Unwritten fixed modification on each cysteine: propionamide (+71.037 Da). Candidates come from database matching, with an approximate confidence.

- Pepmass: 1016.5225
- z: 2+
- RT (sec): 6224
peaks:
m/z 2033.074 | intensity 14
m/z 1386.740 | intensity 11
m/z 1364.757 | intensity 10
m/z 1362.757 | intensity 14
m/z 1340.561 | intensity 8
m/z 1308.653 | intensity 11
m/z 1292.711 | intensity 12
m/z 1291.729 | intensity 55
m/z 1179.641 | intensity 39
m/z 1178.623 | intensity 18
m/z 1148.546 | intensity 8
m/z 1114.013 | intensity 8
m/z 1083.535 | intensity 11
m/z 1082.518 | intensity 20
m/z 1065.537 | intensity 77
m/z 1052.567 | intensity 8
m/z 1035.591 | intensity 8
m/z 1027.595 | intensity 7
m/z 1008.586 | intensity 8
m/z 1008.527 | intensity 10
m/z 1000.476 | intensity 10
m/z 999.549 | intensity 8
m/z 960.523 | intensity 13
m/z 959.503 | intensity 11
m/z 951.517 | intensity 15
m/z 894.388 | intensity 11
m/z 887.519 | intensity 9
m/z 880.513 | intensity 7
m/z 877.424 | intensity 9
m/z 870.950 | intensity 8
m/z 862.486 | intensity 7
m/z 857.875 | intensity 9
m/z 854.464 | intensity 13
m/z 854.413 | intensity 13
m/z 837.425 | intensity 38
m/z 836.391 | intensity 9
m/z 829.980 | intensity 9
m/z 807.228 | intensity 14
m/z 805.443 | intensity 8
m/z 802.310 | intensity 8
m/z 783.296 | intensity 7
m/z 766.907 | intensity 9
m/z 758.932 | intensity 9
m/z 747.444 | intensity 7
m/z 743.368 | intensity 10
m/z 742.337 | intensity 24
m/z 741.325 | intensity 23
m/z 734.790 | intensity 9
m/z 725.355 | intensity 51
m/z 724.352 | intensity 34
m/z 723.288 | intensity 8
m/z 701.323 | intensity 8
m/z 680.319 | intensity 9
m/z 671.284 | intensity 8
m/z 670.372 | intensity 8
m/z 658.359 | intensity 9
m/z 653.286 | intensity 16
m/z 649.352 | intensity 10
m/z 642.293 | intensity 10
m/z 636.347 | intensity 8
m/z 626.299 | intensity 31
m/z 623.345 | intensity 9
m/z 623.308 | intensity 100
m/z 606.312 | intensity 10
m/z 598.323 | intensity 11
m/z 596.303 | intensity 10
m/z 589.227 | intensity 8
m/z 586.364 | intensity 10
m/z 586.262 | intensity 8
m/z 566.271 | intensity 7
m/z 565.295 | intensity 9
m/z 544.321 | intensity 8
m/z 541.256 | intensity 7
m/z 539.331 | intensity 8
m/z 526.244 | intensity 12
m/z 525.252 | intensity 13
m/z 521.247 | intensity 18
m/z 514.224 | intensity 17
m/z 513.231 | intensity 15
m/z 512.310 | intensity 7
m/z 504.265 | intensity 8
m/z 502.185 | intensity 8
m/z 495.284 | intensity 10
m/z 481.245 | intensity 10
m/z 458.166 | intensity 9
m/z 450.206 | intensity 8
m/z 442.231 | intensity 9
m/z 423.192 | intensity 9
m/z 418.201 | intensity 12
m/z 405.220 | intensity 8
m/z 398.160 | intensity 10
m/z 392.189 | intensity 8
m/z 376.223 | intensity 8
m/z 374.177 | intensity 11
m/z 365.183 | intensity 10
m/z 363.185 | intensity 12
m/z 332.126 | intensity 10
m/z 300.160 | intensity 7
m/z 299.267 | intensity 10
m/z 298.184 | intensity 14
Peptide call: EVYFMAIIDILTPYDTK
How sure: almost certain
PTMs: none
Chemical formula: C96H146N18O28S
Mass error: +1.5 ppm
Backbone bonds with an ion: 11 of 16
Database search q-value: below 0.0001
Protein's organism: Homo sapiens
Measured neutral mass: 2031.030 Da
Fragment ions: y3+ at 363.19; b3-H2O+ at 374.18; b3+ at 392.19; b4-H2O+ at 521.25; y4+ at 526.24; y5+ at 623.31; y6+ at 724.35; b6+ at 741.33; b7-H2O+ at 836.39; y7+ at 837.43; b7+ at 854.41; y9+ at 1065.54; b9+ at 1082.52; y10+ at 1178.62; y11+ at 1291.73; y12+ at 1362.76

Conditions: Source species: Homo sapiens. Experimental condition: material: cerebral cortex; clinical group: Alzheimer disease; extract: sarkosyl-insoluble fraction. Protease: trypsin. The instrument was timsTOF Pro.